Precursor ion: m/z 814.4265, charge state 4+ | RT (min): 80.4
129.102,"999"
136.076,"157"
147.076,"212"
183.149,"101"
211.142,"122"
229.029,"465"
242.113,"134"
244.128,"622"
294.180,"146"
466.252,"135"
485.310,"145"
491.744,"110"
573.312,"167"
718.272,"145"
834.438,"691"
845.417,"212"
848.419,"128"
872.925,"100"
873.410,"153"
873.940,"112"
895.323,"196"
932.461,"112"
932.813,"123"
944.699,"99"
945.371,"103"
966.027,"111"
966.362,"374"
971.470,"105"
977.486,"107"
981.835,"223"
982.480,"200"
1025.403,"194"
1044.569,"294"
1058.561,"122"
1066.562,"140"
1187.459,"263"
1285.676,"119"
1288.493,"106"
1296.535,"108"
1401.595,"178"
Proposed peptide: KAIFQTIQNRNPVWYQALTHGLNEEQR
Confidence: 60%
Other candidates: another sequence or form (40%)
Measured neutral mass: 3253.677 Da
Labelled peaks: 845.417 (y7), 982.480 (y8), 491.744 (y8^2), 872.925 (y14^2), 932.461 (y23^3), 1044.569 (b9), 136.076 (imm(Y))

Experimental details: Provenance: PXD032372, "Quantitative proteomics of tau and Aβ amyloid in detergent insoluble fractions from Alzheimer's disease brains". The sample was taken from Homo sapiens. Recorded for this sample: material: frontal cortex; clinical group: Alzheimer's disease. Peptides were produced with Lys-N as the protease. The instrument in this experiment was Orbitrap Eclipse; ions were fragmented by HCD.